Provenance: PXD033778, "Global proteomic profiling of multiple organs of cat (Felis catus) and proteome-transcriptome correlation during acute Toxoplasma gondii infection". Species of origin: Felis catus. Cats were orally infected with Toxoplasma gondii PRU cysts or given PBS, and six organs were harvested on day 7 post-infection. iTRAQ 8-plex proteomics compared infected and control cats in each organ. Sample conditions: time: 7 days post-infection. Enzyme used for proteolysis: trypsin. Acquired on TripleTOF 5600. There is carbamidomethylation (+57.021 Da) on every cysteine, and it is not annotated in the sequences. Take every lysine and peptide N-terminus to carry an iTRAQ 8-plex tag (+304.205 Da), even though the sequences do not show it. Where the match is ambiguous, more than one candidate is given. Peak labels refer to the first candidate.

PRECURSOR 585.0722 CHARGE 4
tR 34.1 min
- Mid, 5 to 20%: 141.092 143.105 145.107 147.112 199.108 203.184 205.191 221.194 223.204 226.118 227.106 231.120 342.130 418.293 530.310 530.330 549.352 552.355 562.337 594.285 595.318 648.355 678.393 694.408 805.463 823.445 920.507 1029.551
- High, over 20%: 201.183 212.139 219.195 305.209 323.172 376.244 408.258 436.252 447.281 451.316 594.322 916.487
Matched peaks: int PQ at 226.118, cleaved tag at 305.209, int PPQ at 323.172, int PED at 342.130, b1 at 376.244, int PPQI at 436.252, b2 at 447.281, y1 at 451.316, b3 at 594.322, y3 at 694.408, y4 at 823.445, b6 at 916.487, y5 at 920.507, b7 at 1029.551
Rank 1: AAM[Oxidation]PPQIIQFPEDQK, probability 99%
Modifications: oxidation on M3
Chemical formula: C91[13C]14H169N25[15N]2O30S
Monoisotopic mass: 2336.2660 Da
Precursor error: -2.7 ppm
Intensity explained: 57%
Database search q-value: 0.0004
Protein match: Myosin light chain kinase, smooth muscle (MYLK, A0ABI7XV90)
Location: 1386-1400
Species: Felis catus
Observed mass: 2336.260 Da
Order not shown by the fragments: P4-Q6, I8-F10, D13-Q14